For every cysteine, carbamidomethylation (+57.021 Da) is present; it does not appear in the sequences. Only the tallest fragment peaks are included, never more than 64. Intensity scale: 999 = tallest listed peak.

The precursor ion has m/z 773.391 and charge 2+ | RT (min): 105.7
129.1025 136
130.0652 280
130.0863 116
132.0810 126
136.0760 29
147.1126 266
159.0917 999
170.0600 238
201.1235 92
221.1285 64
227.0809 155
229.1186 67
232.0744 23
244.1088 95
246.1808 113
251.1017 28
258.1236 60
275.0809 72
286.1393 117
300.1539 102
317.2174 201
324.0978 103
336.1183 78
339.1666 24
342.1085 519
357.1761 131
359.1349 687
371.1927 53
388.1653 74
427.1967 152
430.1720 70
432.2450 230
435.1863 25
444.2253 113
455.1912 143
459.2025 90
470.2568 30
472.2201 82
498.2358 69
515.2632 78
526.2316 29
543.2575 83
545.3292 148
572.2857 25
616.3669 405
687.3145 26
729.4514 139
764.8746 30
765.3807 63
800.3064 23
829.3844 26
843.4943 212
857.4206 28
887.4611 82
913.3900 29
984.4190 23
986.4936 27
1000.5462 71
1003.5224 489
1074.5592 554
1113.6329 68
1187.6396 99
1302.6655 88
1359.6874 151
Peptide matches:
* WGDLACNIALDAVK	firm, 99%
Modifications: only the fixed ones; Elemental formula: C68H108N18O21S; Calculated mass: 1544.7657 Da; Bonds covered: 13 of 13
Peak identities:
129.1025 y(1)-H2O
130.0863 y(1)-NH3
147.1126 y(1)
159.0917 immonium W
201.1235 internal DL-CO
229.1186 internal DL
232.0744 internal AC
244.1088 b(2)
246.1808 y(2)
275.0809 internal CN
286.1393 internal GDL
300.1539 internal DLA
317.2174 y(3)
357.1761 internal GDLA
359.1349 b(3)
371.1927 internal ALDA
388.1653 internal CNI
432.2450 y(4)
444.2253 a(4)
459.2025 internal LACN
472.2201 b(4)
515.2632 a(5)
543.2575 b(5)
545.3292 y(5)
616.3669 y(6)
729.4514 y(7)
764.8746 precursor-NH3++
800.3064 b(7)-NH3
843.4943 y(8)
913.3900 b(8)-NH3
984.4190 b(9)-NH3
986.4936 y(9)-NH3
1003.5224 y(9)
1074.5592 y(10)
1187.6396 y(11)
1302.6655 y(12)
1359.6874 y(13)

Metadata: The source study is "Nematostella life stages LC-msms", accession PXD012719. The specimen is from Nematostella vectensis. For digestion, trypsin was used. Precursors were fragmented using HCD; instrument: Q Exactive.